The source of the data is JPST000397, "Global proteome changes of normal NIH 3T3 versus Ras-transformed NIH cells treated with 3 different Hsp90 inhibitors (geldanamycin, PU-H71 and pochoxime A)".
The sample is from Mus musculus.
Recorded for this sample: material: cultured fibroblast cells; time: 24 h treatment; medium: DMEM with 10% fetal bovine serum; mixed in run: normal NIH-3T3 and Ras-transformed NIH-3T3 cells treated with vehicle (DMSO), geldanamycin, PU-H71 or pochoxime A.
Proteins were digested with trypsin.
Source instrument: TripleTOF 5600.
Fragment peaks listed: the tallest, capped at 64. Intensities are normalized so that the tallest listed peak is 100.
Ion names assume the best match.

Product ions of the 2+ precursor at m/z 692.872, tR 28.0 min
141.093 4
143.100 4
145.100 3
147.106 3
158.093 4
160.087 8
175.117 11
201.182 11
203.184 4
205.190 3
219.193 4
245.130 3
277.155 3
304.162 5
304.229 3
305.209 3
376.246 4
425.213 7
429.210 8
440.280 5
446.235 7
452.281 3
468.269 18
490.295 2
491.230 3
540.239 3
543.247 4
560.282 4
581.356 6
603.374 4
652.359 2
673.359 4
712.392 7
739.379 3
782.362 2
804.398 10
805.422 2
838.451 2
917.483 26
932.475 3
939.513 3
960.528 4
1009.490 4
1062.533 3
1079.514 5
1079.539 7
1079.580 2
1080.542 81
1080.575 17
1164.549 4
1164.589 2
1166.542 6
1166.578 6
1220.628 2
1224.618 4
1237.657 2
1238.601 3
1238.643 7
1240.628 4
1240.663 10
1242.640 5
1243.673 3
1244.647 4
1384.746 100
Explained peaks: 158.093 (y1-NH3) | 175.117 (y1) | 305.209 (whole tag) | 429.210 (y4-NH3) | 440.280 (a1) | 446.235 (y4) | 468.269 (b1) | 543.247 (y5-NH3) | 560.282 (y5) | 581.356 (b2) | 673.359 (y6) | 712.392 (b3) | 804.398 (y7) | 917.483 (y8) | 939.513 (b5) | 1384.746 (parent)
Candidates, best first:
- (itraq8)-YIMLNPSSR [high, 90%]
Molecular formula: C54[13C]7H101N16[15N]O17S; Explained intensity: 44%; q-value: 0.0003; Protein: DNA topoisomerase 1 (Top1, Q04750); Protein positions: 428-436; Protein's organism: Mus musculus; Neutral mass: 1383.729 Da; Residues the ladder does not order: P6-S8
Further peaks fit a co-eluting peptide: (itraq8)-ANILEDSYR/2 at m/z 692.87, with 425.213 (y3) | 540.239 (y4) | 603.374 (b3) | 782.362 (y6) | 960.528 (b6) | 1009.490 (y8)